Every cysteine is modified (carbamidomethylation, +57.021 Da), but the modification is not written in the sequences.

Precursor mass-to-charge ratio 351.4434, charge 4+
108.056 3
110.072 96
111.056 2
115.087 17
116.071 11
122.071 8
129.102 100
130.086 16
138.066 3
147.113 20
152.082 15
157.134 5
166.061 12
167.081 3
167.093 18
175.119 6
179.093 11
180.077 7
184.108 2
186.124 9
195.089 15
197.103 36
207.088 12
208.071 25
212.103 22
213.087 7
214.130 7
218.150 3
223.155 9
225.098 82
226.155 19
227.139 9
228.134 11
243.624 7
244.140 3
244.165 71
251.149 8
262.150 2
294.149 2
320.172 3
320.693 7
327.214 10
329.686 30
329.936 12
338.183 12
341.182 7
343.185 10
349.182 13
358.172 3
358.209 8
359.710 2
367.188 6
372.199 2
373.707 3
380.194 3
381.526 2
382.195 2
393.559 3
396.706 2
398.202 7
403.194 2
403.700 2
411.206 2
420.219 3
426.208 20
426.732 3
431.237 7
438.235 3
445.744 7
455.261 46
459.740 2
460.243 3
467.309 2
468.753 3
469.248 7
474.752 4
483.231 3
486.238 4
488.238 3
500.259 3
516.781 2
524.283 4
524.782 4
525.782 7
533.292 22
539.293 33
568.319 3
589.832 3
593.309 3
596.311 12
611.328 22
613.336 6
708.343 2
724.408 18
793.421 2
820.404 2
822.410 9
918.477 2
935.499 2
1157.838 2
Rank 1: SHLGRPDGKPNPK - 99%
Theoretical neutral mass: 1401.7477 Da; Error: -2.3 ppm; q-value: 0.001; Protein match: Phosphoglycerate kinase (pgk-1, P38667); Residues: 63-75; Species: Neurospora crassa; Precursor neutral mass: 1401.744 Da; Cleavage: one end was not made by the enzyme; Residues the ladder does not order: G4-R5, P6-D7
Explained peaks: Imm-H (110.072); y1-H2O (129.102); y1-NH3 (130.086); y1 (147.113); int(PN-CO) (184.108); int(GK) (186.124); a2 (197.103); b2-H2O (207.088); int(PN) (212.103); int(PD) (213.087); y6^3 (214.130); int(HL-CO) (223.155); b2 (225.098); y2-H2O (226.155); y2-NH3 (227.139); y4^2 (228.134); y2 (244.165); int(HL) (251.149); b3-H2O (320.172); y6^2 (320.693); int(LGR) (327.214); y12^4 (329.686); y12^4 isotope (329.936); b3 (338.183); y3-NH3 (341.182); y3 (358.209); b7^2 (382.195); y11^3 (393.559); int(PDGK) (398.202); int(GRPD) (426.208); y8^2 (426.732); y4-NH3 (438.235); y4 (455.261); b9^2 (474.752); y10-H2O^2 (524.283); y10-NH3^2 (524.782); y10^2 (533.292); y11^2 (589.832); b8 (820.404)

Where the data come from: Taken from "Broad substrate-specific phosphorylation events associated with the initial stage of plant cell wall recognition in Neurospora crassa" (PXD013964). Sample organism: Neurospora crassa. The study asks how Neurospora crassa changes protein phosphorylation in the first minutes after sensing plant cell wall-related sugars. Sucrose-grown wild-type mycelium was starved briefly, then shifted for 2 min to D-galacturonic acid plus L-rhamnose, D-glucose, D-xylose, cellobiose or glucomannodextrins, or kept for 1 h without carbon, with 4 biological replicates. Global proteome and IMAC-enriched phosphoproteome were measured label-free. The sample: strain: FGSC 2489; genotype: wild type; medium: Vogel's salts, pre-grown on 2% sucrose; treatment: glucomannodextrins; dose: 2 mM; time: 2 minute. Protein digestion was performed with trypsin. The instrument used was Q Exactive.